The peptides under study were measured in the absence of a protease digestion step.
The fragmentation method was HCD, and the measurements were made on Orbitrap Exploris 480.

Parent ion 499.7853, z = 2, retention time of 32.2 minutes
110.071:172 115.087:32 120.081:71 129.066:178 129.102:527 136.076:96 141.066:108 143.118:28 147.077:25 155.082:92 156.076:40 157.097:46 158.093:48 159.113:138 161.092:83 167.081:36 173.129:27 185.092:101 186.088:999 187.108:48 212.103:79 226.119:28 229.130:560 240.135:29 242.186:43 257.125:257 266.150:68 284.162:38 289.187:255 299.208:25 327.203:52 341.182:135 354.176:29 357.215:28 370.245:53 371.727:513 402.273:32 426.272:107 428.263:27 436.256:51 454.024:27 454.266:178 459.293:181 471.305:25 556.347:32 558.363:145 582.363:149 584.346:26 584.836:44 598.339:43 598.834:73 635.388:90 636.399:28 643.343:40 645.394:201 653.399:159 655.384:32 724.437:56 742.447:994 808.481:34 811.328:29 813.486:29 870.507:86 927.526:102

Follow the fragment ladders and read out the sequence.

The 2+ precursor ion, m/z 499.7853, has neutral mass 997.556 Da.

y ions in order from the C-terminus, measured from water plus a proton (19.018):
y2 161.092: +142.074 = possibly A + A
y3 289.187: +128.095 = K
y4 402.273: +113.086 = L/I
y5 459.293: +57.020 = G
y6 558.363: +99.070 = V
y7 645.394: +87.031 = S
y8 742.447: +97.053 = P
y9 813.486: +71.039 = A
y10 870.507: +57.021 = G
y11 927.526: +57.019 = G
From the last y ion up to MH+: 71.04 = A

b series from the N-terminal end, starting value H+ (1.007):
b? 129.066: +128.059 = a mass that would fit Q, or A + G
b? 186.088: +57.022 = G
b? 257.125: +71.037 = A
b? 354.176: +97.051 = P

These singly charged ions give only part of the sequence: AGGAPSVGLK(142.074 Da). Each L may be isoleucine.

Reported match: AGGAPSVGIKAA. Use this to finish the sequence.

- AA: calculated 142.074, observed 142.074
The peptide's calculated mass is 997.556 Da.

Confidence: 99%
Peak annotations:
129.066: b2
129.102: int VG-CO
157.097: int VG
158.093: a3
159.113: int SV-CO
161.092: y2
167.081: int PS-H2O
185.092: int PS
186.088: b3
187.108: int SV
226.119: int GAP
229.130: a4
242.186: int IK
257.125: b4
266.150: int PSV-H2O
284.162: int PSV
289.187: y3
299.208: int GIK
341.182: int PSVG
354.176: b5
357.215: int SVGI
370.245: int GIKA
371.727: y8++
402.273: y4
454.266: int PSVGI
459.293: y5
558.363: y6
582.363: int PSVGIK
645.394: y7
724.437: y8-H2O
742.447: y8
813.486: y9
870.507: y10
927.526: y11